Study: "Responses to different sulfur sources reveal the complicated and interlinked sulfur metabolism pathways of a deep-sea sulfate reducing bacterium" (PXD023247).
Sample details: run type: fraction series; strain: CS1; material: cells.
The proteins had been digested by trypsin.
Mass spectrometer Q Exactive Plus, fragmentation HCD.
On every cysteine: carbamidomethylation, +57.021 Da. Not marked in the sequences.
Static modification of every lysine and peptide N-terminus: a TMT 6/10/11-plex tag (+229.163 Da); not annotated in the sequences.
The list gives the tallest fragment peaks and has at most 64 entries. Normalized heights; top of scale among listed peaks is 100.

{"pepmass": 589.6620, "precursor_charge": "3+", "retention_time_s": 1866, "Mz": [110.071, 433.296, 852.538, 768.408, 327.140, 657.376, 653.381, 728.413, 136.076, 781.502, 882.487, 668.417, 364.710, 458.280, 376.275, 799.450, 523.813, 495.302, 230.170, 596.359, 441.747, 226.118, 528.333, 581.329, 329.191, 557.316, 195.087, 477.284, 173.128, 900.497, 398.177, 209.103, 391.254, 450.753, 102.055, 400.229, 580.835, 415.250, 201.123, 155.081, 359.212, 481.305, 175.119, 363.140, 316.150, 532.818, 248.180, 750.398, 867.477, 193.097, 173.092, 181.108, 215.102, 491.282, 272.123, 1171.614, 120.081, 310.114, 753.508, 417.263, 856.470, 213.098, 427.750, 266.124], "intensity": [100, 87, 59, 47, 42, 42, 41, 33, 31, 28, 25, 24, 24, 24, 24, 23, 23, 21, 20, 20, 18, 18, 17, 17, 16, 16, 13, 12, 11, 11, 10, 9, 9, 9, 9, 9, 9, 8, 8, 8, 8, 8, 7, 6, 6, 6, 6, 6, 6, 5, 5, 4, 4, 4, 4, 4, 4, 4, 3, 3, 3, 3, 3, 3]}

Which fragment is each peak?
433.296: y2+
768.408: y5+
657.376: b4+
653.381: y4+
728.413: b5+
136.076: imm Y
882.487: b7-H2O+
376.275: y1+
799.450: b6+
230.170: whole tag
596.359: y3+
528.333: b3+
900.497: b7+
102.055: imm E
415.250: b2+
316.150: internal TVN[Deamidated]
867.477: y6+
272.123: internal EAA
1171.614: b10+

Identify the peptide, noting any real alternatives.
ANIEAATVN[Deamidated]GYGK
Assignment confidence: 0.99
Competing matches: none

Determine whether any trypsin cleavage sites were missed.
Zero.

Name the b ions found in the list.
b2, b3, b4, b5, b6, b7 and b10.